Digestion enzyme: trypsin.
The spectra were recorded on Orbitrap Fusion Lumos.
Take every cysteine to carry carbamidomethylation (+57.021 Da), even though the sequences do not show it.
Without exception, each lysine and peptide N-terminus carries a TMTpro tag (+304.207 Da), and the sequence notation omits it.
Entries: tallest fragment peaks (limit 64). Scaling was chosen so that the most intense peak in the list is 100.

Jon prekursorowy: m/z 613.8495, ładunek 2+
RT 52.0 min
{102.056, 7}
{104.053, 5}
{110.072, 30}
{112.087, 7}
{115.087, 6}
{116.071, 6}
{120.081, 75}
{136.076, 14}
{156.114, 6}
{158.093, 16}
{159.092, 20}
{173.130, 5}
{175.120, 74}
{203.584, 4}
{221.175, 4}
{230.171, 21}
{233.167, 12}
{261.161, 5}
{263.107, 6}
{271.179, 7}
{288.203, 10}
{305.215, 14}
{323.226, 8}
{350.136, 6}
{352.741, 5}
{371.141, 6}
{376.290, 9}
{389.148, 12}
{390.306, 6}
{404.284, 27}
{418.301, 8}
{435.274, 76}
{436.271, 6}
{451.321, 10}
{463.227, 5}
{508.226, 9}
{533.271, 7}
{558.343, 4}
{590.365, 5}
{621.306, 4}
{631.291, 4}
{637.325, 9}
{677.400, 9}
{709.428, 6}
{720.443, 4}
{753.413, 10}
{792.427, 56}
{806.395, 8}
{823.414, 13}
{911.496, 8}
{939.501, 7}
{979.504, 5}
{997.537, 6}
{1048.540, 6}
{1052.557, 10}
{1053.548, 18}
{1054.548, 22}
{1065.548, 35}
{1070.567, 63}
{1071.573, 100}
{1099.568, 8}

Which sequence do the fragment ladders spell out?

The neutral mass is 1225.684 Da for the 2+ precursor at m/z 613.8495.

The y ions, taken from the C-terminus, build up from water plus a proton (19.018):
y1 175.120: +156.102 = R
y2 288.203: +113.083 = L/I
y3 435.274: +147.071 = F
y5 637.325: +202.051 = maybe D + S; order not shown
y6 823.414: +186.089 = W
Intact peptide (MH+) less the final y ion: 403.28 = V with the terminal +304.21

b ladder (N-terminus first), start = proton (1.007):
b1 404.284: +403.277 = V with the terminal +304.21
b2 590.365: +186.081 = W
b3 677.400: +87.035 = S
b4 792.427: +115.027 = D
b5 939.501: +147.074 = F
How far from the last b ion to MH+ minus water? 269.18 = maybe L/I + R; order not shown

The match is the peptide VWSDFLR. Its calculated mass is 1225.678 Da. The ladders do not distinguish L from I.

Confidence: 0.99
Assigned peaks:
imm R-NH3: 112.087
imm F: 120.081
y1-NH3: 158.093
imm W: 159.092
y1: 175.120
int(FL-CO): 233.167
int(FL): 261.161
y2-NH3: 271.179
y2: 288.203
cleaved tag: 305.215
int(SDF): 350.136
a1: 376.290
int(WSD): 389.148
b1: 404.284
y3: 435.274
y4-NH3: 533.271
b2: 590.365
y5: 637.325
b3: 677.400
b4: 792.427
y6-NH3: 806.395
y6: 823.414
a5: 911.496
b5: 939.501
b6: 1052.557